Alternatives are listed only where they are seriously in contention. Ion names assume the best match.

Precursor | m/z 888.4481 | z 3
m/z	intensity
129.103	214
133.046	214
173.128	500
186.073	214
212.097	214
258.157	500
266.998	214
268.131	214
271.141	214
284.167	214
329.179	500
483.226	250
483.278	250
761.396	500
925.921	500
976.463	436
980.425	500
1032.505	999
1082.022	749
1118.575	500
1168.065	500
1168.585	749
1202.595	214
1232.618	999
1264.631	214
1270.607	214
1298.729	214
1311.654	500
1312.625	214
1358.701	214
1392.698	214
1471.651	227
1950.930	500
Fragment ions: y1-H2O 129.103, a2 173.128, b4 329.179, y17(2+) 1032.505, y18(2+) 1082.022, y20(2+) 1168.065, b22(2+) 1202.595, y10 1264.631, y11 1392.698, y16 1950.930
Call: SLGATAVITEEQAQSEQFRNNELK, 90%
Precursor error: +1.0 ppm | Explained intensity: 36% | Backbone bonds with an ion: 7 of 23 | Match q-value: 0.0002 | Neutral mass: 2662.322 Da

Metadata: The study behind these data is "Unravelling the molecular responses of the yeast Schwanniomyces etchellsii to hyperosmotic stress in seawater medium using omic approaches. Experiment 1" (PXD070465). Conditions of this sample: organism: Schwanniomyces etchellsii; strain: CECT 11406; material: yeast cells. Digestion: trypsin. Acquisition was done on TripleTOF 6600+.